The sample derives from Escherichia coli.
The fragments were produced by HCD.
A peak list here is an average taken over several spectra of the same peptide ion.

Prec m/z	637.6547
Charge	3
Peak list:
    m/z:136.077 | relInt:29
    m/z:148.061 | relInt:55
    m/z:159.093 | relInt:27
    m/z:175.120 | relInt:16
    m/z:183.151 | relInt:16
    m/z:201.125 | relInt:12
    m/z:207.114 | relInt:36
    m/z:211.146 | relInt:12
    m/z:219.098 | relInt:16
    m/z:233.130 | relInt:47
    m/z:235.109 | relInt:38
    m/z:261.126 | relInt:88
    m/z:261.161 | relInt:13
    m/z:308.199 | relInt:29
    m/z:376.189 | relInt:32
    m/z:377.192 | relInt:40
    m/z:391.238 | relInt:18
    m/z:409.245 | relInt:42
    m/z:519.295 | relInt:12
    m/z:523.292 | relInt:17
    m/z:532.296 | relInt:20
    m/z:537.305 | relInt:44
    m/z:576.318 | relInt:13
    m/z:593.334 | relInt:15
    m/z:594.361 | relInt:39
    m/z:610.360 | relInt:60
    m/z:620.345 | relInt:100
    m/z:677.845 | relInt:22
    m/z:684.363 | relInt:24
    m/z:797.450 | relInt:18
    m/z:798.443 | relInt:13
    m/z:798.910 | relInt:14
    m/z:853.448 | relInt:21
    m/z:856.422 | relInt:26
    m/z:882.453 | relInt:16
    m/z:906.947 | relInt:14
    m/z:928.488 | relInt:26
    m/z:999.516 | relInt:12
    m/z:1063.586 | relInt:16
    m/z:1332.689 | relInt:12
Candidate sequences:
#1 AYVTLKEGQNLDFVGGAE | uncertain, 60%
Interpreted peaks:
136.077	imm Y
148.061	y1
207.114	a2
219.098	y2
235.109	b2
882.453	b17 2+
1332.689	b12